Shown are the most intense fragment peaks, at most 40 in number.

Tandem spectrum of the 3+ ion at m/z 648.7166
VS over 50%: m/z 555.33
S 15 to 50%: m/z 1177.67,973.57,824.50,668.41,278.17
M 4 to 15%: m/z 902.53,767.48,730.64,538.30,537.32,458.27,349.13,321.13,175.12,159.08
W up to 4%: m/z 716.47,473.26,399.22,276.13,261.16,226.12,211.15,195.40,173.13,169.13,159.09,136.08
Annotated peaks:
175.12,y1
458.27,y4
555.33,y5
278.17,y5 2+
668.41,y6
767.48,y7
824.50,y8
716.47,b6
902.53,b8
973.57,b9
1177.67,b11
537.32,y5-H2O
538.30,y5-NH3
169.13,b3-H2O 2+
211.15,int(LP)
276.13,int(AFG)
Matches:
* KIIFLTADAFGVLPPVSR: 0.99
PTMs: none
Molecular formula: C93H150N22O23
Monoisotopic mass: 1943.1244 Da
Precursor error: +1.8 ppm
Cleavages seen: 9 of 17
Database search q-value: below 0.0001
Precursor neutral mass: 1943.128 Da
Residues whose order the peaks leave open: K1-T6, A7-D8, P15-S17

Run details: The digest was prepared with trypsin. Tandem mass spectra were obtained on Q Exactive HF by means of HCD fragmentation.